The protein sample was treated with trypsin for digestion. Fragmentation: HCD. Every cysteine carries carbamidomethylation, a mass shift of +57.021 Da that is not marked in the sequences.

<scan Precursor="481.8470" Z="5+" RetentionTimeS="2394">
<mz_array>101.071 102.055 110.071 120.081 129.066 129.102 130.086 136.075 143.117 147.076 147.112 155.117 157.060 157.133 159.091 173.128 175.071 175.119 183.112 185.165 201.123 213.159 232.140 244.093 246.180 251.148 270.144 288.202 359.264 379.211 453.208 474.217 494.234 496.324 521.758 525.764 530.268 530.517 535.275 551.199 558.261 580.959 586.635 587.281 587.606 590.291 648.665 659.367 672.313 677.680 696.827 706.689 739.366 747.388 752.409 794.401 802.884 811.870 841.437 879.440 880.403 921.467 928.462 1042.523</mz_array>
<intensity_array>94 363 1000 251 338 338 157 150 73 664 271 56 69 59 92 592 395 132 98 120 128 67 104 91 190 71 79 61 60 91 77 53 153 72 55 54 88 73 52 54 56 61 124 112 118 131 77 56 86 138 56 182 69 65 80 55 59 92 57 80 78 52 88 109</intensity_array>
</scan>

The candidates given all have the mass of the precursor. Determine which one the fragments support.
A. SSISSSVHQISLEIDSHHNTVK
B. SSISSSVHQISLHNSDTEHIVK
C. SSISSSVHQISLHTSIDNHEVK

B
Matched b and y ions by option: 10 for A, 16 for B and 11 for C.

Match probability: 99%
Peaks accounted for:
101.071	imm Q
102.055	imm E
110.071	imm H
129.102	y1-H2O
130.086	y1-NH3
147.076	a2
147.112	y1
157.060	b2-H2O
173.128	int SI-CO
175.071	b2
183.112	int SI-H2O
185.165	int IV-CO
201.123	int SI
213.159	int IV
246.180	y2
251.148	int LH
270.144	b3-H2O
359.264	y3
379.211	int HQI
496.324	y4
521.758	y9++
586.635	y15+++
590.291	y10++
648.665	y17+++
677.680	y18+++
706.689	y19+++
739.366	b14++
841.437	y7
879.440	y15++
928.462	y8
1042.523	y9